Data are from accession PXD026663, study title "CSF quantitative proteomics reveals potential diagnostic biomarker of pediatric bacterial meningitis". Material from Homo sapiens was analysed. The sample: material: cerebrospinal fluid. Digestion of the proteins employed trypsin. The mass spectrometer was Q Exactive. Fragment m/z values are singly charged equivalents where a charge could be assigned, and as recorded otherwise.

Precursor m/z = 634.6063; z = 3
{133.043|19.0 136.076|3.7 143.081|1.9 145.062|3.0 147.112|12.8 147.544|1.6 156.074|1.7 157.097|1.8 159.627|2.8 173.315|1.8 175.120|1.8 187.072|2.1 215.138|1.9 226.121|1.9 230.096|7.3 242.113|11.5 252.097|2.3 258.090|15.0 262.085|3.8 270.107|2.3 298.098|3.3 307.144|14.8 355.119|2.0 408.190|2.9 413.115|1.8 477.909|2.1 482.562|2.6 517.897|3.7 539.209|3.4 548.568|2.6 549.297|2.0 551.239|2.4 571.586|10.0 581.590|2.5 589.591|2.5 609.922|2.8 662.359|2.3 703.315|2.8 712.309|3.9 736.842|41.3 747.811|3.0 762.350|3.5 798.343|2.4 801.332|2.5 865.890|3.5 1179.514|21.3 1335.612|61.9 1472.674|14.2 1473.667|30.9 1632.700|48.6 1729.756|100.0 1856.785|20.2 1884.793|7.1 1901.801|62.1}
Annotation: 133.043 (Imm-C(cam)) | 145.062 (a1) | 147.112 (y1) | 157.097 (int(GV)) | 230.096 (int(PC(cam)-CO)) | 242.113 (a2) | 252.097 (b2-H2O) | 258.090 (int(PC(cam))) | 262.085 (int(TC(cam))) | 270.107 (b2) | 298.098 (int(C(cam)H)) | 307.144 (y2) | 355.119 (int(C(cam)HG)) | 408.190 (y3) | 551.239 (int(PC(cam)HGV)) | 736.842 (y12++) | 747.811 (b12++) | 762.350 (y6) | 798.343 (b13++) | 1179.514 (y9) | 1335.612 (y11) | 1472.674 (y12) | 1632.700 (y13) | 1729.756 (y14) | 1901.801 (prec)
Peptide matches:
1) (cam)-DPC(cam)HGVTC(cam)RPQETC(cam)K: 45%
2) D(cam)PC(cam)HGVTC(cam)RPQETC(cam)K: 40%
Localization is not certain.
Source protein: IgGFc-binding protein (FCGBP, Q9Y6R7)